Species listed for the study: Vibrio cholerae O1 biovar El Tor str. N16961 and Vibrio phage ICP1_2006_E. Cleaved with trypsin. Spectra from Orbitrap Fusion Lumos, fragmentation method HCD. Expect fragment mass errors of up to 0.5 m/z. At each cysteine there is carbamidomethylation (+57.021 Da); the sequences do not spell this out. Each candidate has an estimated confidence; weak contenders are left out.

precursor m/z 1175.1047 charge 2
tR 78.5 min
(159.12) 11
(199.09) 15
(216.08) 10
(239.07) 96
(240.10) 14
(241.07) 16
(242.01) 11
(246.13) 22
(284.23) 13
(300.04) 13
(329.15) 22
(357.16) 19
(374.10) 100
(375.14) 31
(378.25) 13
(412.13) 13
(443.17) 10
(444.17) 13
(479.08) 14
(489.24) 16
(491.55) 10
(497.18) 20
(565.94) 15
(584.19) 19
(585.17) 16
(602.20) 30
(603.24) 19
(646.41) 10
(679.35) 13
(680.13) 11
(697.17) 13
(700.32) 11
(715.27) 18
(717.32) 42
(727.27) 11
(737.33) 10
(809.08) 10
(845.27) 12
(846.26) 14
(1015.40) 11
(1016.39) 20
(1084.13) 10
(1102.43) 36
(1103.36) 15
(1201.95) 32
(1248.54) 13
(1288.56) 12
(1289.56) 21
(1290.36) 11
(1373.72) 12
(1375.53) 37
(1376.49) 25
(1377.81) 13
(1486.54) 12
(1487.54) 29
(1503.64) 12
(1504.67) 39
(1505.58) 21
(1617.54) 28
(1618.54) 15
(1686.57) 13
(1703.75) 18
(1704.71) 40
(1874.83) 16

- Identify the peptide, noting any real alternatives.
  DTTGTGLSLQSSVSGIQDIDARK, probability 0.99

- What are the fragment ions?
  199.09: b2-H2O, 300.04: b3-H2O, 357.16: y3-NH3 or b4-H2O, 374.10: y3, 375.14: y3+i, 489.24: y4, 584.19: y5-H2O, 602.20: y5, 679.35: y13-H2O²⁺, 700.32: y6-NH3, 715.27: b8-H2O, 717.32: y6, 809.08: y15²⁺, 845.27: y7, 846.26: b9, 1015.40: y9, 1016.39: y20²⁺, 1102.43: y10, 1103.36: y10+i, 1288.56: y12, 1375.53: y13, 1376.49: y13+i, 1486.54: b16-H2O or y14-NH3, 1487.54: b16-NH3, 1503.64: y14, 1504.67: b16, 1505.58: b16+i, 1703.75: y16